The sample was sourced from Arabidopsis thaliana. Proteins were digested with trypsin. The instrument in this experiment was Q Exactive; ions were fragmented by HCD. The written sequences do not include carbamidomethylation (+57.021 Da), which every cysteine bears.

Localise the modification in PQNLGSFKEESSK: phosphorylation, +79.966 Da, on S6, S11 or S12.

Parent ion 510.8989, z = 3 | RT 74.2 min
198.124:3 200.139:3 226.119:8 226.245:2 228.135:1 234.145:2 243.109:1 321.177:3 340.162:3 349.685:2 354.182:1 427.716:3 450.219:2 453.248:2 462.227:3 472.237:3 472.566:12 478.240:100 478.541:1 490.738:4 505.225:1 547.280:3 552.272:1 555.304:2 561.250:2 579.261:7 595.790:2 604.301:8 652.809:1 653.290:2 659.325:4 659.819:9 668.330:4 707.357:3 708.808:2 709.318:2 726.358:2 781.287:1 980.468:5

PQNLGS(ph)FKEESSK, with S6 as the site. Putting the modification on S6 matches y3 at 321.177, y7 2+ at 427.716 and y5 at 579.261; putting it on S11 does not. y3 at 321.177, y7 2+ at 427.716 and y5 at 579.261: consistent with S6, not with S12.

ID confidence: 99%
Labelled peaks: 234.145 = y2, 321.177 = y3, 450.219 = y4, 579.261 = y5, 707.357 = y6, 354.182 = y6 2+, 427.716 = y7 2+, 653.290 = y11 2+, 226.119 = b2, 340.162 = b3, 453.248 = b4, 561.250 = y5-H2O, 462.227 = y8-H3PO4 2+, 980.468 = y9-H3PO4, 490.738 = y9-H3PO4 2+, 547.280 = y10-H3PO4 2+, 604.301 = y11-H3PO4 2+, 668.330 = y12-H3PO4 2+, 708.808 = y12-NH3 2+, 726.358 = b7-H3PO4, 198.124 = a2, 478.240 = precursor-H3PO4 3+, 505.225 = precursor-NH3 3+, 200.139 = int(NL-CO), 228.135 = int(NL), 243.109 = int(QN)